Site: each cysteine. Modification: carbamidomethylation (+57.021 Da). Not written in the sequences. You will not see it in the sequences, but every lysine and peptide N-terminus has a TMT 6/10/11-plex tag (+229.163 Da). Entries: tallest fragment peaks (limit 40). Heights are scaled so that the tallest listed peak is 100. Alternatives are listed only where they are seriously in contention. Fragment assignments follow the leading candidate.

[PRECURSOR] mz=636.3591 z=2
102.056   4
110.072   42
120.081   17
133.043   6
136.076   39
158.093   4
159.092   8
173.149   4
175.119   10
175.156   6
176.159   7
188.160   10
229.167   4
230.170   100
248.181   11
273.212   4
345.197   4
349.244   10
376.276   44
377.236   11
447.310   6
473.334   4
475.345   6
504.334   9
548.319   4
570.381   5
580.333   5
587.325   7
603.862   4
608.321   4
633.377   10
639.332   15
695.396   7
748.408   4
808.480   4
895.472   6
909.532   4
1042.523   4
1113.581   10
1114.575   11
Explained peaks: 376.276: y1; 447.310: y2; 504.334: y3; 633.377: y4; 748.408: y5; 895.472: y6; 377.236: b1; 639.332: b3; 349.244: a1; 102.056: E immonium; 120.081: F immonium; 230.170: tag ion
Peptide candidates:
#1 FFDEGAK (confidence 99%)
Modifications: only the fixed ones
Formula: C54[13C]8H92N10[15N]2O16
Monoisotopic mass: 1270.6963 Da
Mass error: +5.7 ppm
Bonds covered: 6 of 6
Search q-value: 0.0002
Precursor neutral mass: 1270.704 Da
Stretches of unproven order: none

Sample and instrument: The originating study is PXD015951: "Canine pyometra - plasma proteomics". The sample comes from Canis lupus familiaris. Sample details: material: blood plasma. enzyme=trypsin. Run on Q Exactive Plus.